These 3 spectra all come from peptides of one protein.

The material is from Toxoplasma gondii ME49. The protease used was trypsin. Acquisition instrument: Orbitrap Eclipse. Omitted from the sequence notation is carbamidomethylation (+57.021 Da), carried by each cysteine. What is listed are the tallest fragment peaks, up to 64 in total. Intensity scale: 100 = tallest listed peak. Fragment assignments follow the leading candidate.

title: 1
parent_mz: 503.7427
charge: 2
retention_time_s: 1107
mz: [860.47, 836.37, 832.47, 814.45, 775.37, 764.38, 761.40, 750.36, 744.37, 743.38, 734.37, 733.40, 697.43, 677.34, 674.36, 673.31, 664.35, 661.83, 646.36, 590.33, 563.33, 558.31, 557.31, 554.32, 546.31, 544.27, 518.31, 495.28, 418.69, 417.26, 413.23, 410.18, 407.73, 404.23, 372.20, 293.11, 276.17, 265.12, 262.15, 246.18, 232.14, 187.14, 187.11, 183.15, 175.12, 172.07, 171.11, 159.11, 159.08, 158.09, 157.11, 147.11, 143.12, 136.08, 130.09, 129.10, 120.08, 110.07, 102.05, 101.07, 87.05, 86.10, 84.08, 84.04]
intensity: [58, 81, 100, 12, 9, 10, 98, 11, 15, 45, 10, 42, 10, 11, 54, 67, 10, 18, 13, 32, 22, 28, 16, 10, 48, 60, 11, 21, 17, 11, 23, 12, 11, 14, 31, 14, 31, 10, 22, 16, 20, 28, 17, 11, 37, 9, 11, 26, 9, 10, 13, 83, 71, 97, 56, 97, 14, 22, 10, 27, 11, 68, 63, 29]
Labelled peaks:
- 175.12: y1 +R
- 276.17: y2 +T
- 413.23: y3 +H
- 544.27: y4 +M
- 673.31: y5 +E
- 836.37: y6 +Y
- 418.69: y6 2+
- 171.11: b2 +GL
- 157.11: y1-H2O
- 158.09: y1-NH3
- 410.18: y6-NH3 2+
- 143.12: a2
- 84.04: E-H2O immonium
- 86.10: L/I immonium
- 102.05: E immonium
- 110.07: H immonium
- 136.08: Y immonium
ID: GLYEMHTR, secure, 99%
Further peaks fit a co-eluting peptide: RLFEQSVK/2 at m/z 503.79, with y1 147.11, y2 246.18, b3 417.26, b4 546.31, b5 674.36, b6 761.40, b7 860.47

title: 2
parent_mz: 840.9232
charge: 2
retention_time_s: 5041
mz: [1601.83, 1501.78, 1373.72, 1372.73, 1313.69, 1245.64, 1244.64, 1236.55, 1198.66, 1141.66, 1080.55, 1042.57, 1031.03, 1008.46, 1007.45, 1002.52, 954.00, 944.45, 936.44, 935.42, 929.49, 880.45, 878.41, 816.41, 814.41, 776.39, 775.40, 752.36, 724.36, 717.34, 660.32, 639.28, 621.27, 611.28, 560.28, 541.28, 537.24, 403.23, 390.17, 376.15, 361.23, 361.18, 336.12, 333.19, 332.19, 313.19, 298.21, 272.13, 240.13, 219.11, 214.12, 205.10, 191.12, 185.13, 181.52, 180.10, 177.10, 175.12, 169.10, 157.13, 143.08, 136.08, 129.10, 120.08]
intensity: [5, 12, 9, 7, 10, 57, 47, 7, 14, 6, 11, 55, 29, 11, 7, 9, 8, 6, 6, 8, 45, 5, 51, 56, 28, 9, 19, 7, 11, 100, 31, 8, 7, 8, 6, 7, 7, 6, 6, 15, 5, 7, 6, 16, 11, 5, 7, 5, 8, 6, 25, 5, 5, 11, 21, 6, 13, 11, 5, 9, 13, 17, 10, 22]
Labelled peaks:
- 332.19: y3 +GQK
- 403.23: y4 +A
- 660.32: y6 +PC
- 717.34: y7 +G
- 816.41: y8 +V
- 929.49: y9 +L
- 1042.57: y10 +L
- 1141.66: y11 +V
- 1198.66: y12 +G
- 1313.69: y13 +D
- 205.10: b2 +GF
- 639.28: b6
- 752.36: b7 +L
- 129.10: y1-H2O
- 621.27: b6-H2O
- 177.10: a2
- 611.28: a6
- 272.13: DGV internal
- 336.12: YDG internal
- 120.08: F immonium
- 136.08: Y immonium
ID: GFYDGVLLVGPCAGQK, secure, 99%
Further peaks fit a co-eluting peptide: AAAFVGPFGTVEKPVLCPSVTTDR/3 at m/z 840.44, with b2 143.08, y1 175.12, b3 214.12, y7 775.40, y11 1244.64, b14 1372.73, y13 1501.78

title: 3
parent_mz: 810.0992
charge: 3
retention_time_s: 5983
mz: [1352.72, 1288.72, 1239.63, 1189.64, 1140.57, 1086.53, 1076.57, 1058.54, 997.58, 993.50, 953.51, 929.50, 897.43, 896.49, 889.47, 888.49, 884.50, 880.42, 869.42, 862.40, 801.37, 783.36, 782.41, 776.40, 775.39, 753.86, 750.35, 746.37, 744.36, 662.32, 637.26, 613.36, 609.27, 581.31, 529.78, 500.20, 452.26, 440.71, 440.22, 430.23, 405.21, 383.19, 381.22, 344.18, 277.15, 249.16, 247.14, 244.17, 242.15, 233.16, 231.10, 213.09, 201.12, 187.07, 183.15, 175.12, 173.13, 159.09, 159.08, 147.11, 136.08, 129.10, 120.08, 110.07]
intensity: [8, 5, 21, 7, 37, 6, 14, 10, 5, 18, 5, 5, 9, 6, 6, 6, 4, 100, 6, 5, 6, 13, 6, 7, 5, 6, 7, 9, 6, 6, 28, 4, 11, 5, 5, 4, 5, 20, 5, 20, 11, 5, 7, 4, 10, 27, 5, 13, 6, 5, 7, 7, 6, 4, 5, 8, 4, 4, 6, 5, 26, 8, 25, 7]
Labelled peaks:
- 147.11: y1 +K
- 244.17: y2 +P
- 381.22: y3 +H
- 452.26: y4 +A
- 581.31: y5 +E
- 783.36: y7 +SD
- 880.42: y8 +P
- 440.71: y8 2+
- 993.50: y9 +L
- 1140.57: y10 +F
- 1239.63: y11 +V
- 1352.72: y12 +I
- 277.15: b2 +YL
- 405.21: b3 +Q
- 1076.57: b10
- 1189.64: b11 +I
- 1288.72: b12 +V
- 129.10: y1-H2O
- 862.40: y8-H2O
- 929.50: b9-H2O
- 1058.54: b10-H2O
- 249.16: a2
- 159.08: AS internal
- 173.13: SL-CO internal
- 201.12: SL internal
- 213.09: TE-H2O internal
- 231.10: TE internal
- 242.15: LQ internal
- 247.14: VF internal
- 344.18: LTE internal
- 500.20: PSDEA internal
- 637.26: PSDEAH internal
- 110.07: H immonium
- 120.08: F immonium
- 136.08: Y immonium
ID: YLQASLGLTEIVFLPSDEAHPK, secure, 99%

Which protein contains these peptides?
leucine--tRNA ligase (TGME49_292080, S8GI40).

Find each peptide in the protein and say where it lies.
GFYDGVLLVGPCAGQK (638-653), GLYEMHTR (997-1004), YLQASLGLTEIVFLPSDEAHPK (1217-1238).

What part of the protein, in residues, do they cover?
The peptides include 46 of the 1259 residues of the protein (4%).